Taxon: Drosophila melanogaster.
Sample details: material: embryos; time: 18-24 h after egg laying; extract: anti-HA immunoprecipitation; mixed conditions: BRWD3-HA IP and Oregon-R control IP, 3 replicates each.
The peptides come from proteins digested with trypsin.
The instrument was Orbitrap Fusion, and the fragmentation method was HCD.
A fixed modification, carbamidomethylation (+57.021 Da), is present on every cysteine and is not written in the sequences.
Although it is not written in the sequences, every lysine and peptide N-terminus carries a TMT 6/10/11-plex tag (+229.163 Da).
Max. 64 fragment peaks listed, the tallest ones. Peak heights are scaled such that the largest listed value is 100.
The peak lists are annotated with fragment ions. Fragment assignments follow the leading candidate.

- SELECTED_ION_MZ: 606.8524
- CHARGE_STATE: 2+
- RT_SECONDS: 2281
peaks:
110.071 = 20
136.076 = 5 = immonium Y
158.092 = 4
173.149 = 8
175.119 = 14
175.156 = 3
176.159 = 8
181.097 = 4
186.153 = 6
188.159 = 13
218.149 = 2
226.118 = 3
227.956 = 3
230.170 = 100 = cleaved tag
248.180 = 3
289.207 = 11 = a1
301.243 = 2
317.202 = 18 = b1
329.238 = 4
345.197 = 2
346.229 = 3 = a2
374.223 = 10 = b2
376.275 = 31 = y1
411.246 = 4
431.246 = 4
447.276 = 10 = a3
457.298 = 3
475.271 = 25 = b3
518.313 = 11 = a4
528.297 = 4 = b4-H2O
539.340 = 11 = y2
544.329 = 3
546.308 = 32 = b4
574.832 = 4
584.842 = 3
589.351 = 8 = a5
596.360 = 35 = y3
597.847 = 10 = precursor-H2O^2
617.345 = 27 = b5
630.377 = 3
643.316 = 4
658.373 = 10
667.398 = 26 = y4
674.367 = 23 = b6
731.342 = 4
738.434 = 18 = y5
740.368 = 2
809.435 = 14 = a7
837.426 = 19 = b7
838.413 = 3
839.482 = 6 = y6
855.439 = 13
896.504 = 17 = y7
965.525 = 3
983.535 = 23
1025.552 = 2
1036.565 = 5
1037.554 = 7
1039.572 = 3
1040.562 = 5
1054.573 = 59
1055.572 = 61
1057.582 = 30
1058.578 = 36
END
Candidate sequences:
1. SGTAAGYK (firm)
PTMs: only the fixed ones
Calculated mass: 1211.6916 Da
Precursor mass error: -1.1 ppm
Intensity explained: 55%
Cleavages seen: 7 of 7
Residues whose order the peaks leave open: none